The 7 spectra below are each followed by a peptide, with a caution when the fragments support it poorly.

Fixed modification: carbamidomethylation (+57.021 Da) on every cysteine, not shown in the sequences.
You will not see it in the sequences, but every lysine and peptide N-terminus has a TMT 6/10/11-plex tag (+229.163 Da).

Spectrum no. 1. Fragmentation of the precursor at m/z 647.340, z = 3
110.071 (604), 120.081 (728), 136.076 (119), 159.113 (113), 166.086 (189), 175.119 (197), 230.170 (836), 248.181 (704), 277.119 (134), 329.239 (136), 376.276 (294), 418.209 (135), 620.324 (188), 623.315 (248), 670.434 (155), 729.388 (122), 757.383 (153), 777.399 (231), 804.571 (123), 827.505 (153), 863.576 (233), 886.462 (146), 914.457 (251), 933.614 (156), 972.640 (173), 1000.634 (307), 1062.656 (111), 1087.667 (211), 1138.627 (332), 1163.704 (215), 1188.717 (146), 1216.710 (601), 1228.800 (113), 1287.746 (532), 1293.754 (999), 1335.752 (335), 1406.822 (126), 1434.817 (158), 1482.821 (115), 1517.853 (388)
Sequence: unknown

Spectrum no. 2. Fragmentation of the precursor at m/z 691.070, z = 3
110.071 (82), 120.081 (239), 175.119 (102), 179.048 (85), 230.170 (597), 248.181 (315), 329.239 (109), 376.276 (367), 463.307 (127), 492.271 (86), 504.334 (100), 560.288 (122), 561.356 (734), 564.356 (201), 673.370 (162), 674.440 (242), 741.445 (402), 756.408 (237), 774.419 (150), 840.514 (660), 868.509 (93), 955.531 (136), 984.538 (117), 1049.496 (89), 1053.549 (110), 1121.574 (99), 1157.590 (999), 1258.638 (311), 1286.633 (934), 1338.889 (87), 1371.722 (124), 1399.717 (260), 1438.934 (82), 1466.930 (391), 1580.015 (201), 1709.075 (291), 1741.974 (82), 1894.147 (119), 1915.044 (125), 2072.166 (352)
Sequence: no confident match

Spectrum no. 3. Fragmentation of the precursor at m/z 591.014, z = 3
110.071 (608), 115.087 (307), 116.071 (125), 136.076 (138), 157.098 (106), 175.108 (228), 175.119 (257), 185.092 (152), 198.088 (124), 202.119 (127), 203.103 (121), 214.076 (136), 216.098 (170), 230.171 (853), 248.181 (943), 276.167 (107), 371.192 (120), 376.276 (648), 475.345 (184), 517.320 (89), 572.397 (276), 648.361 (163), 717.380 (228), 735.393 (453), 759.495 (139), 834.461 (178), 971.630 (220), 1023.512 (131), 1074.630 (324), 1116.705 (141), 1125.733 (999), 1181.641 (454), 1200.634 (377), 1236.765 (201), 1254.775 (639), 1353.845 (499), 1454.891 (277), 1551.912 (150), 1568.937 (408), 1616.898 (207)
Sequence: unknown

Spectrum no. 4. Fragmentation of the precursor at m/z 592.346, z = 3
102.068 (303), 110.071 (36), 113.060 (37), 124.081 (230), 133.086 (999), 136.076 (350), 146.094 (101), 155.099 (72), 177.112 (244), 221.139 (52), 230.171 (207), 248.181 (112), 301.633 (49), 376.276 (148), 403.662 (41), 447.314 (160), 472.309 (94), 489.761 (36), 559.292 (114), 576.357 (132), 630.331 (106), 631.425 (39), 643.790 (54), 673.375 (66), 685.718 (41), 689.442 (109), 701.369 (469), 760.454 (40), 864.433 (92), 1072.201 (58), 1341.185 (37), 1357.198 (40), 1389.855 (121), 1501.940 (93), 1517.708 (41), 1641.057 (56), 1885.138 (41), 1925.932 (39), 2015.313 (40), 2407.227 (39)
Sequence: unassigned

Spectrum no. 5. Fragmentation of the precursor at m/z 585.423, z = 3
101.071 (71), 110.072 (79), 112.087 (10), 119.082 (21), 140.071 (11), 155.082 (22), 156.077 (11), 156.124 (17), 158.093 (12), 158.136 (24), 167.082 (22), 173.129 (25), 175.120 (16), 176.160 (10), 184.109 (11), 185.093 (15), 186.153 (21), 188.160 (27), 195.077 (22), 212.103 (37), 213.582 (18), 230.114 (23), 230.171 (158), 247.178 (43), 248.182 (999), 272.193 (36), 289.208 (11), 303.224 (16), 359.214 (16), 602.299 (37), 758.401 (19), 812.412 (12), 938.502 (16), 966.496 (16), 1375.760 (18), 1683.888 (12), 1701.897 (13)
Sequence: no reliable match

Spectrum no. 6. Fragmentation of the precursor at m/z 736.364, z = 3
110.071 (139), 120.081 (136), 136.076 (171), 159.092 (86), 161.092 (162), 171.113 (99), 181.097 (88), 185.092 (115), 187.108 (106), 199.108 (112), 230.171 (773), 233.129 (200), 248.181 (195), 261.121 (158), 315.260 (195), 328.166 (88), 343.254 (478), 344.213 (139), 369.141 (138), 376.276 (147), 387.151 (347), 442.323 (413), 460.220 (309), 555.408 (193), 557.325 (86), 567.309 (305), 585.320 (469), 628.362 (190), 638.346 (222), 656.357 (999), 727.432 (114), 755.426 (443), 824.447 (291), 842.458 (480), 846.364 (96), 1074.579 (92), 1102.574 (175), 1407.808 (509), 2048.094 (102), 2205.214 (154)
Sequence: none found

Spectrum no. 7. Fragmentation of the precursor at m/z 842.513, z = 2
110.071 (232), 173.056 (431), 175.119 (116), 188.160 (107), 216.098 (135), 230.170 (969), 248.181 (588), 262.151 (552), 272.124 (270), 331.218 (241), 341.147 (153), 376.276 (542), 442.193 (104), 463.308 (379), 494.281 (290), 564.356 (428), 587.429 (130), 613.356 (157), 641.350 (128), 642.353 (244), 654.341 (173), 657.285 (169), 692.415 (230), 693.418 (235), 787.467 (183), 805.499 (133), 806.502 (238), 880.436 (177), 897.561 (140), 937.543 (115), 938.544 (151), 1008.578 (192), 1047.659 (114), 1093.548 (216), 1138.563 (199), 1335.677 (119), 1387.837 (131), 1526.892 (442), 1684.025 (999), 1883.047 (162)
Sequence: KYFPQWK (confidence 85%)
Assignments: tag ion at 230.170 | y1 at 376.276 | b1 at 587.429 | y4 at 787.467 | b3 at 897.561 | precursor at 1684.025

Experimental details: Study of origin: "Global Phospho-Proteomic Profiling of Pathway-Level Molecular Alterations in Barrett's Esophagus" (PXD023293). Biological source: Homo sapiens. The digestion used trypsin. Data were collected on Q Exactive HF-X. The peak lists were processed by MaxQuant, which moves fragments of known charge to their 1+ m/z.